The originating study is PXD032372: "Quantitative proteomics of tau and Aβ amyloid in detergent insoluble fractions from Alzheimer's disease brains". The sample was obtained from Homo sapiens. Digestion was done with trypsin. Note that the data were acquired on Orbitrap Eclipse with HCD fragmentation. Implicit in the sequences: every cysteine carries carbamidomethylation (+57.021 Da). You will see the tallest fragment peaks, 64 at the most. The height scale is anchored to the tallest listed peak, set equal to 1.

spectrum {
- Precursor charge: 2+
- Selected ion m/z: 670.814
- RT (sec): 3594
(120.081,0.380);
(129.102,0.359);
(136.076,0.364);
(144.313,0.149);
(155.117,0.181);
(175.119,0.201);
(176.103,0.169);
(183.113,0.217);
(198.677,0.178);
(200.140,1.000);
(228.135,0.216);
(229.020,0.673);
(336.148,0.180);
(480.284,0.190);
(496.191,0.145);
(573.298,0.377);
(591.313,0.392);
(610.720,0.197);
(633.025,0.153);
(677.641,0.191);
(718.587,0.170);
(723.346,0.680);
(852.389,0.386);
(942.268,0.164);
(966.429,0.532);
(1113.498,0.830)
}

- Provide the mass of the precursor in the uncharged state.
  (m/z − 1.00728) × 2 = 1339.613 Da.

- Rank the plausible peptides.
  {"NLFNEGNDVYR": 0.99}

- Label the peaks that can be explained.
  a2 at 200.14, y9 at 1113.50, y6 at 723.35, y8 at 966.43, y7 at 852.39, imm F at 120.08, imm Y at 136.08, b2 at 228.14, y1 at 175.12

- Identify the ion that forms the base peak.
  The peak at m/z 200.140 is the ion a2, which here means the first 2 residues (NL), charge 1+, minus CO.